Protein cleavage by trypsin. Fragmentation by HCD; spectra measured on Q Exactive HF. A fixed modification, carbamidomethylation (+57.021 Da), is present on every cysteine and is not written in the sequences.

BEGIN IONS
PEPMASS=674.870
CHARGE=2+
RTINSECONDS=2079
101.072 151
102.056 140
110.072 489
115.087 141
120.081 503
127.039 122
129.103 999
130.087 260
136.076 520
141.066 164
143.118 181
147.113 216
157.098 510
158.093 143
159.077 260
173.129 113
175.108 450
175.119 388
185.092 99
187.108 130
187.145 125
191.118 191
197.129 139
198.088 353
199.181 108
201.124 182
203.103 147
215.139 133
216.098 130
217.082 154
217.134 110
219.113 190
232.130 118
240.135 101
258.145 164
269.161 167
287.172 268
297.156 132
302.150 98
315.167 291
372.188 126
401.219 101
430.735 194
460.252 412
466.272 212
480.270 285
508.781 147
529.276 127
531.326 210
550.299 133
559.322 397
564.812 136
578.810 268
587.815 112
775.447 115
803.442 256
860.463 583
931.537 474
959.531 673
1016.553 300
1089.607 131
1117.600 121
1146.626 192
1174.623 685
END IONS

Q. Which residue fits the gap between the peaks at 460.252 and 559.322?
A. The peaks are 99.070 apart, matching valine (V) with residue mass 99.068.

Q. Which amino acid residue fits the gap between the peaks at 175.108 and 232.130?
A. Gap: 57.022 | Match: glycine (G) | Residue mass: 57.021

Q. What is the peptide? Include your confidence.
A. TTTRVPFGVGTGVG
Chance of being right: 99%

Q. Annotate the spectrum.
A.
b12 1174.623
b9 959.531
b8 860.463
y2-H2O 157.098
immonium F 120.081
a9 931.537
y2 175.108
b4 460.252
b5 559.322
int GTG-H2O 198.088
b10 1016.553
y4-H2O 315.167
b9++ 480.270
b12-H2O++ 578.810
int GT 159.077
b7 803.442
a5 531.326
b8++ 430.735
y12 1146.626
int GT-H2O 141.066
int VGT 258.145
b2 203.103
b10++ 508.781
int VP 197.129
y12-H2O++ 564.812
b11-H2O++ 550.299
a11 1089.607
int GTG 216.098
y5-H2O 372.188
b11 1117.600
y3 232.130
a7 775.447
b12++ 587.815
int VGT-H2O 240.135
int VPFG 401.219
b2-H2O 185.092
int PFG 302.150